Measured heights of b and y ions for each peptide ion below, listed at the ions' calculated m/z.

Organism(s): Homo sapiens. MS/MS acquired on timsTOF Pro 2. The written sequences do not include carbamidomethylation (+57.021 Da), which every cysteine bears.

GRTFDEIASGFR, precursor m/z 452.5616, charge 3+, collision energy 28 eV
379.209(38) y3
466.241(30) y4
537.278(100) y5
577.273(39) b5
650.362(38) y6
706.315(84) b6
779.405(28) y7
819.400(45) b7

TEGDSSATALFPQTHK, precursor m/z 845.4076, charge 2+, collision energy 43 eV
385.219(50) y3
403.146(52) b4
490.178(49) b5
513.278(41) y4
577.210(36) b6
610.331(68) y5
749.295(42) b8
757.399(61) y6
820.332(38) b9
870.483(100) y7
941.520(20) y8
1042.568(63) y9
1080.484(33) b11
1113.605(43) y10
1200.637(29) y11
1287.669(40) y12
1459.718(30) y14

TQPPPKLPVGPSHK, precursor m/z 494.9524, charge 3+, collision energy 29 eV
230.114(41) b2
361.203(33) y7²⁺
371.204(24) y3
417.745(61) y8²⁺
468.257(58) y4
525.278(32) y5
530.319(59) y10²⁺
578.846(59) y11²⁺
624.346(32) y6
627.372(100) y12²⁺
649.367(5) b6
721.399(40) y7
762.451(26) b7
834.483(19) y8
962.578(21) y9
1059.631(26) y10